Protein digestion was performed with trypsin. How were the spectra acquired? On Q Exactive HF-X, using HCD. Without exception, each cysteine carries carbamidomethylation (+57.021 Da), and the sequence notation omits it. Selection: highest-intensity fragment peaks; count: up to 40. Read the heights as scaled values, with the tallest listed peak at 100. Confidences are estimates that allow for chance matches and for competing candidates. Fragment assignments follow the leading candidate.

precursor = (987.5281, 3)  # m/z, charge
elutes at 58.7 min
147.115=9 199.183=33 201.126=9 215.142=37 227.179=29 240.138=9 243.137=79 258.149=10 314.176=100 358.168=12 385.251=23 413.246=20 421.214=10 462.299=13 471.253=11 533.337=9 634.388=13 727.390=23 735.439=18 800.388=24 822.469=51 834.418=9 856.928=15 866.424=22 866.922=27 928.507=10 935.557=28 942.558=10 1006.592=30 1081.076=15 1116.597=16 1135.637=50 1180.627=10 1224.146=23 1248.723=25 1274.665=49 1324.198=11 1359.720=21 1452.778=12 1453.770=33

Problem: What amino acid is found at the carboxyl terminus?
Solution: K (lysine).

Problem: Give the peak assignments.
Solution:
y1: 147.12
y4: 462.30
y5: 533.34
y6: 634.39
y7: 735.44
y8: 822.47
y9: 935.56
y10: 1006.59
y11: 1135.64
y12: 1248.72
y17(2+): 928.51
y20(2+): 1081.08
y21(2+): 1116.60
y22(2+): 1180.63
y23(2+): 1224.15
y24(2+): 1274.67
y25(2+): 1324.20
y26(2+): 1359.72
b2: 243.14
b3: 314.18
b4: 413.25
b15(2+): 800.39
b16(2+): 856.93
a2: 215.14
a4: 385.25
internal LI-28: 199.18
internal VT: 201.13
internal LI: 227.18

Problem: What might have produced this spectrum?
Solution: IEAVTSQAAYAHDNQLIEALSTTATTLK
Chance of being right: 99%
Alternative assignments: none close

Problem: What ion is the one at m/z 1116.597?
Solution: m/z 1116.597 is assigned as y21(2+), that is, the last 21 residues (AAYAHDNQLIEALSTTATTLK), charge 2+.